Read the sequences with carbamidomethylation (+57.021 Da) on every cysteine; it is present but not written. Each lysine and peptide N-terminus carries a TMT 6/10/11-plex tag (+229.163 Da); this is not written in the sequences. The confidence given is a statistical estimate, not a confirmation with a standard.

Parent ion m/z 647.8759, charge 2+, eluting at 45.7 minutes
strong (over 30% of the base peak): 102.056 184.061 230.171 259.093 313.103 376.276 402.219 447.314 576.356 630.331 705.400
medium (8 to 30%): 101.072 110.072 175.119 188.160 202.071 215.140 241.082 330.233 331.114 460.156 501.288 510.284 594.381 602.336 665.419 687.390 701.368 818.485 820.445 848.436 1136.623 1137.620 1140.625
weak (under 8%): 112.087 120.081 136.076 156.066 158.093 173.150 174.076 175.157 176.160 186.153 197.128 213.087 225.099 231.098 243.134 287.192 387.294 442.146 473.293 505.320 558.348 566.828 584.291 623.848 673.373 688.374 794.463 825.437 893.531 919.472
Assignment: GDVEAFAK (confidence 99%)
Modifications: only the fixed ones | Elemental formula: C53[13C]8H97N11[15N]2O17 | Calculated monoisotopic mass: 1293.7334 Da | Error: +2.9 ppm | Matched intensity: 48% | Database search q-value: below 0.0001 | Observed mass: 1293.737 Da | Order not fixed by the main ion series: none
Peak identities: 102.056 = immonium E; 120.081 = immonium F; 230.171 = whole tag; 287.192 = b1; 376.276 = y1; 402.219 = b2; 447.314 = y2; 473.293 = a3; 501.288 = b3; 594.381 = y3; 602.336 = a4; 630.331 = b4; 665.419 = y4; 673.373 = a5; 701.368 = b5; 794.463 = y5; 820.445 = a6; 848.436 = b6; 893.531 = y6; 919.472 = b7

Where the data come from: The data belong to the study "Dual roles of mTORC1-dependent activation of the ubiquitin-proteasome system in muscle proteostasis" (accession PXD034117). Taxon: Mus musculus. The sample: material: skeletal muscle. The proteins were cleaved with trypsin. The instrument was Q Exactive HF.